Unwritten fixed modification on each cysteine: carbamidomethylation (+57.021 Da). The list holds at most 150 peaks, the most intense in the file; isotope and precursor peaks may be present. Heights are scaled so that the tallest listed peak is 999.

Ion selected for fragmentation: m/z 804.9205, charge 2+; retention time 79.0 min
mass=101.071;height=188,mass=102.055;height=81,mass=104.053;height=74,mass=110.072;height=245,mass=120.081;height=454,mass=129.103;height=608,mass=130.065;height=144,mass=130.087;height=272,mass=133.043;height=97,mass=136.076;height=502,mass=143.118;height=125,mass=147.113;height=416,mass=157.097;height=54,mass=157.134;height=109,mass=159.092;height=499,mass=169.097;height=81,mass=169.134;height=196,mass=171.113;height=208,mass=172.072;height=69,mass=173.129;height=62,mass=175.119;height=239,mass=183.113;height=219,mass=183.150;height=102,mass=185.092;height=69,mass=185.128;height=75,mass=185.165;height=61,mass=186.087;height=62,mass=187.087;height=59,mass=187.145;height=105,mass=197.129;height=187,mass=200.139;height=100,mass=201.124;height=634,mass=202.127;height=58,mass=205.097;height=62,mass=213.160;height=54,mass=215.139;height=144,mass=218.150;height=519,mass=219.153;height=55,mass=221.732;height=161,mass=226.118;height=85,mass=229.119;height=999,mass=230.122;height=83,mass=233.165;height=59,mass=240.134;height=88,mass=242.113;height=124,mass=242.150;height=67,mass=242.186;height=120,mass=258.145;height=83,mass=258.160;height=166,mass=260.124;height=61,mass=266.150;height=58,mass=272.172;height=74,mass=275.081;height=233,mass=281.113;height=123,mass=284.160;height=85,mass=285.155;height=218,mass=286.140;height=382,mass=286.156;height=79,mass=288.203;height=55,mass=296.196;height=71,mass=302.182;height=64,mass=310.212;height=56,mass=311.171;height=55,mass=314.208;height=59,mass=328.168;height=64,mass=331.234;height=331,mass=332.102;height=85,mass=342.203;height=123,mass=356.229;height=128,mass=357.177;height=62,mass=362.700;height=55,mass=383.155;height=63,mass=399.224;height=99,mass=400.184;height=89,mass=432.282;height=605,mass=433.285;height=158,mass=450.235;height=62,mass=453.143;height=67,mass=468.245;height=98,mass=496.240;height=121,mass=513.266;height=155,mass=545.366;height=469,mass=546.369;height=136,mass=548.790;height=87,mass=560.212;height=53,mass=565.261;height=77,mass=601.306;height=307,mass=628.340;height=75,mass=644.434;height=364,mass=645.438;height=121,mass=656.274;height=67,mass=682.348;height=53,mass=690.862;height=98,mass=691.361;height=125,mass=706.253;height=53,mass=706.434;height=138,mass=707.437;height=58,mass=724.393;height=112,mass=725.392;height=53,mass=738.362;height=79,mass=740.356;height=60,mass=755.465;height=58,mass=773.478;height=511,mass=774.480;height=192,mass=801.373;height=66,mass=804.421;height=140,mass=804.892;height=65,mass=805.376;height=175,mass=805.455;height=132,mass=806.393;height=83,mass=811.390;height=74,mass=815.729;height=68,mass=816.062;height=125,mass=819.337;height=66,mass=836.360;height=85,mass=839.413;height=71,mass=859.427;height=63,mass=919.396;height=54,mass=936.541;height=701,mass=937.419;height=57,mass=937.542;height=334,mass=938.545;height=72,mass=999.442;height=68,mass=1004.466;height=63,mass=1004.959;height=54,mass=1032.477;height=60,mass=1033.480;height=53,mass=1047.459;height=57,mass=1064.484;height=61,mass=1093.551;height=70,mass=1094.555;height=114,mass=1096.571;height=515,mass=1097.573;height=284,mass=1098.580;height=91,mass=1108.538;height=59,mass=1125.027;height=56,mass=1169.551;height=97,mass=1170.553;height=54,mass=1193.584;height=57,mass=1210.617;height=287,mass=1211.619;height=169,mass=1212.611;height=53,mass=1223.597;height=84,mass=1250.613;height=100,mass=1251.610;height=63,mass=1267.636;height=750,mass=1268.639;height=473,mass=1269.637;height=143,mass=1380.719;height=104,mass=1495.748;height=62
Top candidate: LDLGNCYEVLTLAK, 0.99
Modifications: only the fixed ones
Elemental formula: C71H117N17O23S
Theoretical neutral mass: 1607.8229 Da
Precursor mass error: +2.2 ppm
Taxon: Homo sapiens
Observed mass: 1607.826 Da
Residues whose order the peaks leave open: none
Fragment annotation: imm E 102.055; y1-H2O 129.103; y1-NH3 130.087; imm C(cam) 133.043; imm Y 136.076; int(LG-CO) 143.118; y1 147.113; int(LA-CO) 157.134; int(LG) 171.113; int(GN) 172.072; int(LA) 185.128; int(VL-CO) 185.165; int(LT-CO) 187.145; int(LT-H2O) 197.129; y2-H2O 200.139; a2 201.124; a2 M+1 202.127; int(VL) 213.160; int(LT) 215.139; y2 218.150; y2 M+1 219.153; b2 229.119; b2 M+1 230.122; int(NC) 275.081; int(LGN) 285.155; int(DLG) 286.140; int(LGN) M+1 286.156; a3 314.208; y3 331.234; int(GNC) 332.102; b3 342.203; b4 399.224; int(DLGN) 400.184; y4 432.282; y4 M+1 433.285; int(CYE) 453.143; b5-NH3 496.240; b5 513.266; y5 545.366; y5 M+1 546.369; y9 2+ 548.790; y6 644.434; y6 M+1 645.438; b6-NH3 656.274; y12-NH3 2+ 682.348; y12 2+ 690.862; y12 2+ M+1 691.361; y7-H2O 755.465; y7 773.478; y7 M+1 774.480; b7-NH3 819.337; b7 836.360; y8 936.541; y8 M+1 937.542; y8 M+2 938.545; y9 1096.571; y9 M+1 1097.573; y9 M+2 1098.580; y10-NH3 1193.584; y10 1210.617; y10 M+1 1211.619; y11-NH3 1250.613; y11-NH3 M+1 1251.610; y11 1267.636; y11 M+1 1268.639; y11 M+2 1269.637; y12 1380.719; y13 1495.748

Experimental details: Species of origin: Homo sapiens. The sample: material: kidney tissue; method: LC-MS/MS, Q Exactive HF. Proteolysis was carried out with trypsin. Fragmentation technique: HCD.